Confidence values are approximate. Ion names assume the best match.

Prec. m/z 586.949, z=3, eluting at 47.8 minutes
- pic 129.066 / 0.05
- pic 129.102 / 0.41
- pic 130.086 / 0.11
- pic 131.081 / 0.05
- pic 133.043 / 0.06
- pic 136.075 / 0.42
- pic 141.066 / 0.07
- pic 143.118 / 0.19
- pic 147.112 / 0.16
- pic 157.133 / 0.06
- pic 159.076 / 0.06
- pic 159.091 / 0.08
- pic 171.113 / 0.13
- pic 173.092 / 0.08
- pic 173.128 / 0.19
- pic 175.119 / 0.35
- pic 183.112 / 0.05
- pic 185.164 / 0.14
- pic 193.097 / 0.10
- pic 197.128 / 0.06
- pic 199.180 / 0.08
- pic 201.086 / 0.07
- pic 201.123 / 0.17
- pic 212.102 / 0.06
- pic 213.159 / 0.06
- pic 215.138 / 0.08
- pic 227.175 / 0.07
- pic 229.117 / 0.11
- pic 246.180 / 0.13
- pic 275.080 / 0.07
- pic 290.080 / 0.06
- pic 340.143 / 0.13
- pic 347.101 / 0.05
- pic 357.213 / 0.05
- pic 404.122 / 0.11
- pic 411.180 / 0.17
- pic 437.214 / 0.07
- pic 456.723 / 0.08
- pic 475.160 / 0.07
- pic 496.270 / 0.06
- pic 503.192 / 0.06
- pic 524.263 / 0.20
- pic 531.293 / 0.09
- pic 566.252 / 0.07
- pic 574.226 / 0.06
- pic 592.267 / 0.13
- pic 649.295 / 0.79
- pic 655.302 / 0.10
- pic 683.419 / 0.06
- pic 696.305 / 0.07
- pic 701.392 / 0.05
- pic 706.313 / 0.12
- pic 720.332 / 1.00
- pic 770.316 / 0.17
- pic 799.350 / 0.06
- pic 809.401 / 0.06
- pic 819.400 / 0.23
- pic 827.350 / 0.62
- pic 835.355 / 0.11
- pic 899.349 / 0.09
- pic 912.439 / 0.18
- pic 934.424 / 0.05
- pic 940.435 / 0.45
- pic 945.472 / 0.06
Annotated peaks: {"int(AG)": 129.066, "y1-H2O": 129.102, "y1-NH3": 130.086, "imm C(cam)": 133.043, "int(GL-CO)": 143.118, "y1": 147.112, "int(GL)": 171.113, "int(LV-CO)": 185.164, "int(EV-CO)": 201.123, "int(LV)": 213.159, "int(EV)": 229.117, "y2": 246.180, "int(GGC(cam))": 275.080, "int(C(cam)E)": 290.080, "b3": 340.143, "int(GC(cam)E)": 347.101, "y3-H2O": 357.213, "int(GGC(cam)E)": 404.122, "b4": 411.180, "a5": 496.270, "b5": 524.263, "y6": 649.295, "b6": 655.302, "y7": 720.332, "y8": 819.400, "b8": 827.350, "a9": 912.439, "b9": 940.435}
Best candidate: MAHALMDGLVAGGC(cam)EVK
Match probability: 99%
Chemical formula: C73H123N21O23S3; Explained intensity: 63%; Cleavages seen: 10 of 16; Neutral mass: 1757.825 Da; Order taken from the database: M1-H3, D7-G8, G12-E15

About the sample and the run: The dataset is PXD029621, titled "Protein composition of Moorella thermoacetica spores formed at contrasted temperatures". Sample: Moorella thermoacetica ATCC 39073. The sample: strain: ATCC 39073; material: spores; treatment: sporulation at 55 °C; medium: meat liver agar; extract: total spore protein extract. Digestion protease: trypsin. MS/MS on Exactive Plus, fragmentation by HCD.